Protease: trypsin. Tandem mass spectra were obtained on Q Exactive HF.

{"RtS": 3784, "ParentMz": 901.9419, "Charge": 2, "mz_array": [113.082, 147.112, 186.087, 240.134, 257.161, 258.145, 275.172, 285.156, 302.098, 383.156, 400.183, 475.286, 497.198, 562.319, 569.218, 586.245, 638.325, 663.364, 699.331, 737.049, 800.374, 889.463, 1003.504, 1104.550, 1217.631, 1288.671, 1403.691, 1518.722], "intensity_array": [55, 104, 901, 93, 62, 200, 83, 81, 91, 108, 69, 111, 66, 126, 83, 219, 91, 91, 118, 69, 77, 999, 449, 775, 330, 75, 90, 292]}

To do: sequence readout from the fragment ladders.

Precursor: m/z 901.9419; charge: 2+; neutral mass: 1801.869 Da.

y series, C-terminal residue first, counted from water plus a proton (19.018):
y1 147.112: +128.094 = K
y2 275.172: +128.060 = Q
y4 475.286: +200.114 = maybe L/I + S, or T + V; order not shown
y5 562.319: +87.033 = S
y6 663.364: +101.045 = T
y8 889.463: +226.099 = maybe E + P; order not shown
y9 1003.504: +114.041 = N
y10 1104.550: +101.046 = T
y11 1217.631: +113.081 = L/I
y12 1288.671: +71.040 = A
y13 1403.691: +115.020 = D
y14 1518.722: +115.031 = D
Intact peptide (MH+) less the final y ion: 284.15 = maybe Q + R; order not shown

The b series goes from the N-terminus, and its starting value is a proton (1.007):
b2 186.087: +185.080 = maybe A + N, or G + Q; order not shown
b3 285.156: +99.069 = V
b4 400.183: +115.027 = D
b(n) 586.245: +186.062 = maybe W, or A + D, or E + G; order not shown
b(n) 699.331: +113.086 = L/I
b(n) 800.374: +101.043 = T

These singly charged ions give only part of the sequence: [185.080]VDDALTN[226.099]TS[200.114]QK. I and L are not distinguished.

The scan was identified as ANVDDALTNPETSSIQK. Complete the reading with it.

AN accounts for the 185.080 gap (calc. 185.080).
PE accounts for the 226.099 gap (calc. 226.095).
SI accounts for the 200.114 gap (calc. 200.116).
Peptide mass: 1801.869 Da (calculated).

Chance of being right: 99%
Peaks accounted for:
  147.11 y1
  275.17 y2
  475.29 y4
  562.32 y5
  663.36 y6
  889.46 y8
  1003.50 y9
  1104.55 y10
  1217.63 y11
  1288.67 y12
  1403.69 y13
  1518.72 y14
  186.09 b2
  285.16 b3
  400.18 b4
  586.25 b6
  699.33 b7
  800.37 b8
  258.15 y2-NH3
  383.16 b4-NH3
  497.20 b5-H2O
  569.22 b6-NH3
  257.16 a3
  302.10 int DDA